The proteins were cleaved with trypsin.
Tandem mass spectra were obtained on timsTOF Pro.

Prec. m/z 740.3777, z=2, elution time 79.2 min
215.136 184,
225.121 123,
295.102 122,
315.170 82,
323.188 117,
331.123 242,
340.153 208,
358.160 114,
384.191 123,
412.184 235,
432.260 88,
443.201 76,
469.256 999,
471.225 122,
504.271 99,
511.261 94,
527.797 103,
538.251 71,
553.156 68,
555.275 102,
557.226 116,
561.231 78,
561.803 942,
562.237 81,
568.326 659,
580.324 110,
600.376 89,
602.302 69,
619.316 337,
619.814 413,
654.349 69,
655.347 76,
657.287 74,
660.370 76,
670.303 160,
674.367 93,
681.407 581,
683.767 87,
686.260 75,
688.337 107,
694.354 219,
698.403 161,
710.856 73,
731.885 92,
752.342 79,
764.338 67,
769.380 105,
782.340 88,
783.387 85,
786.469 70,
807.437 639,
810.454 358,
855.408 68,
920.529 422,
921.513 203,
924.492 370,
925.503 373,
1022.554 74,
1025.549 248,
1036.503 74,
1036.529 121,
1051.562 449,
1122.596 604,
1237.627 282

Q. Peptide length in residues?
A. 12 residues long.

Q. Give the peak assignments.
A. a2 (215.136); b2-H2O (225.121); b3-H2O (340.153); b3 (358.160); y3 (469.256); y8-H2O++ (504.271); b5-H2O (538.251); internal PTNEL (555.275); y9++ (561.803); y4 (568.326); y10++ (619.316); y10++ M+1 (619.814); internal PTNELV (654.349); b6 (670.303); y5 (681.407); y6 (810.454); y7 (924.492); y7 M+1 (925.503); y8 (1025.549); y9 (1122.596); y10 (1237.627)

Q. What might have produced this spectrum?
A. EIDPTNELVFFR
Certainty: confident

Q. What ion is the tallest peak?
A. The peak at m/z 469.256 comes from y3, that is, the last 3 residues (FFR), charge 1+.

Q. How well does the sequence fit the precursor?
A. The mass error is +0.2 ppm, as the calculated m/z is 740.3775.

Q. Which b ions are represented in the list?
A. b3 and b6.